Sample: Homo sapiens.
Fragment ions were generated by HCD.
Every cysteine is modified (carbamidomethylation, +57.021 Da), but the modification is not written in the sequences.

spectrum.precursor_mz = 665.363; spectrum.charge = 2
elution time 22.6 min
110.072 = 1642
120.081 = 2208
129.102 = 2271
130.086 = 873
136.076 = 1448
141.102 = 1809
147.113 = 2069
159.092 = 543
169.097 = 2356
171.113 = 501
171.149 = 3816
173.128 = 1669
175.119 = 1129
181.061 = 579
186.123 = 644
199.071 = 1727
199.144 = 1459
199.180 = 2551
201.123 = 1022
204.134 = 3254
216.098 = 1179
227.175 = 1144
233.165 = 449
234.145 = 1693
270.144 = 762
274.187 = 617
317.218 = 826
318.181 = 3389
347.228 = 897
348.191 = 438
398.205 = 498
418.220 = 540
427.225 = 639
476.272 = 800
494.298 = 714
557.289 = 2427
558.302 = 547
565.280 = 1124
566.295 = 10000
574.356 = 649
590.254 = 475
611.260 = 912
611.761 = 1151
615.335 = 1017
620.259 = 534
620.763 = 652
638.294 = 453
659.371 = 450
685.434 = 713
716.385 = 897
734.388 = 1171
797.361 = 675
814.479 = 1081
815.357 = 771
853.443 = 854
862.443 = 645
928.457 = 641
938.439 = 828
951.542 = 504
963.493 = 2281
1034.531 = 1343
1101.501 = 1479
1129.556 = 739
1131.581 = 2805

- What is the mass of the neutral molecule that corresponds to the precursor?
  That works out to 1328.711 Da: (m/z − 1.00728) × 2.

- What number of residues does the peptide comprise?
  13 amino acid residues.

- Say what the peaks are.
  * 147.11 = y1 +K
* 204.13 = y2 +G
* 317.22 = y3 +I
* 574.36 = y6 +GSL
* 734.39 = y7 +C
* 862.44 = y8 +Q
* 963.49 = y9 +T
* 1034.53 = y10 +A
* 1131.58 = y11 +P
* 566.30 = y11²⁺
* 199.14 = b2 +VV
* 129.10 = y1-H2O
* 130.09 = y1-NH3
* 186.12 = y2-H2O
* 557.29 = y11-H2O²⁺
* 171.15 = a2
* 141.10 = PA-CO internal
* 169.10 = PA internal
* 171.11 = IG internal
* 173.13 = SL-CO internal
* 199.18 = LI-CO internal
* 201.12 = SL internal
* 227.18 = LI internal
* 270.14 = PAT internal
* 398.21 = PATQ internal

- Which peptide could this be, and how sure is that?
  VVPATQCGSLIGK
Confidence: 99%
Alternatives: n/a

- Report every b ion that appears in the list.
  b2.

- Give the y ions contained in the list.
  y1, y2, y3, y6, y7, y8, y9, y10 and y11.

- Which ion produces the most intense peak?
  m/z 566.295 represents y11²⁺, namely the last 11 residues (PATQCGSLIGK), charge 2+.

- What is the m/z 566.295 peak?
  You are looking at y11²⁺ at m/z 566.295, which corresponds to the last 11 residues (PATQCGSLIGK), charge 2+.